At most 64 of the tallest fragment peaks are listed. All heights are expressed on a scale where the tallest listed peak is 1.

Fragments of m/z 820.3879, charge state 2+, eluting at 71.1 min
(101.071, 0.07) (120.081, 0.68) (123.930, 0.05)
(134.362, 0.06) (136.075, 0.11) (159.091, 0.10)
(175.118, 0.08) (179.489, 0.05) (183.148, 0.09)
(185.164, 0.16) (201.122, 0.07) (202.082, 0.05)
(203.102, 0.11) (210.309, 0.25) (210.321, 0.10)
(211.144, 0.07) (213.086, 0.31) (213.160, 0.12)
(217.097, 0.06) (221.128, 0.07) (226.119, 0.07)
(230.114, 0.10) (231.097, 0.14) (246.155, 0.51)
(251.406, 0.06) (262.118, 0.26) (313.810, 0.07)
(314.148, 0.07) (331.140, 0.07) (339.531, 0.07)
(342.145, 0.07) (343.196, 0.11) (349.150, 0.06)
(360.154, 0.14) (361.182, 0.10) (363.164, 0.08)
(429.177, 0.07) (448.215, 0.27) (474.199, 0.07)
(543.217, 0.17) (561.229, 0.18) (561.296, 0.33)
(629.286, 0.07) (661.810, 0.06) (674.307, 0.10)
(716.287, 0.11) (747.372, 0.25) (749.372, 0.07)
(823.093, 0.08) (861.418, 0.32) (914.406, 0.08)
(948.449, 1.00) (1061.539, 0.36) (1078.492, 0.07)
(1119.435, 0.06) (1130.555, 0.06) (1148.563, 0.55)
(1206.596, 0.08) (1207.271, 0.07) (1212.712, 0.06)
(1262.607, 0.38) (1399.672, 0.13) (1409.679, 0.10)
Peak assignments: 175.118 y1+, 246.155 y2+, 361.182 y3+, 448.215 y4+, 561.296 y5+, 747.372 y6+, 861.418 y7+, 948.449 y8+, 1061.539 y9+, 1148.563 y10+, 1262.607 y11+, 1409.679 y12+, 231.097 b2+, 1130.555 y10-H2O+, 213.086 b2-H2O+, 360.154 b3-H2O+, 474.199 b4-H2O+, 561.229 b5-H2O+, 674.307 b6-H2O+, 203.102 a2+, 201.122 SL internal, 202.082 NS internal, 262.118 FN internal, 331.140 FNS-H2O internal, 349.150 FNS internal, 363.164 TFN internal, 120.081 F immonium, 159.091 W immonium
ID: ETFNSLSNWLSDAR (99%)
Molecular formula: C71H106N20O25
Precursor error: -1.6 ppm
Share of listed intensity explained: 69%
Bonds covered: 12 of 13
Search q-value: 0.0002
Order not fixed by the main ion series: E1-T2

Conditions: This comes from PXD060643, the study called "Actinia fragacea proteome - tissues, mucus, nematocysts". Material from Actinia fragacea was analysed. The proteins were cleaved with trypsin. MS used: Q Exactive HF.